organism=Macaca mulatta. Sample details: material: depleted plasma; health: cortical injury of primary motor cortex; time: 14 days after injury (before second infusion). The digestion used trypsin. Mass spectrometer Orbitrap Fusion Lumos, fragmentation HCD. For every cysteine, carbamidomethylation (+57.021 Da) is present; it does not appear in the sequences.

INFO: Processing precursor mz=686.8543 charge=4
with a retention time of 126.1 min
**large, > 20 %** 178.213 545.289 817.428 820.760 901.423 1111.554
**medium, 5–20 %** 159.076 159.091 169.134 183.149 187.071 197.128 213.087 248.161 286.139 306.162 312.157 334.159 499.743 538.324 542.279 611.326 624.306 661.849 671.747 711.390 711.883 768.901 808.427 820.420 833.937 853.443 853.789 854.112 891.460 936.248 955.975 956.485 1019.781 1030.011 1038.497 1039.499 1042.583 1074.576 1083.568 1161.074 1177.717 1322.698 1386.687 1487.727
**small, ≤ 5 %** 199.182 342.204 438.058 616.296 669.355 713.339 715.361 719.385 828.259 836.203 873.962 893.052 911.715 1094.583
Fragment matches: {"y2 +TK": 248.161, "y9": 1074.576, "y10++ +F": 611.326, "y11 +T": 1322.698, "y11++": 661.849, "y12++ +V": 711.390, "y13++ +D": 768.901, "y14++ +P": 817.428, "y14+++": 545.289, "y15++ +I": 873.962, "y21+++": 820.420, "y22+++ +V": 853.443, "b2 +DA": 187.071, "b3 +V": 286.139, "b6 +LRC": 715.361, "b8 +EG": 901.423, "b9++ +P": 499.743, "b10 +I": 1111.554, "y14-H2O++": 808.427, "a2": 159.076, "a10": 1083.568, "int PD": 213.087, "int PDV": 312.157, "y21+++ isotope": 820.760}
Rank 1: DAVLRCEGPIPDVTFELLREGETK
Confidence: 99%
Modifications: only the fixed ones | Formula: C119H194N32O40S | Theoretical neutral mass: 2743.3851 Da | Error: +1.1 ppm | Bonds covered: 12 of 23 | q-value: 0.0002 | Precursor neutral mass: 2743.388 Da | Residues whose order the peaks leave open: D1-A2, L4-C6, E7-G8, E16-E22, T23-K24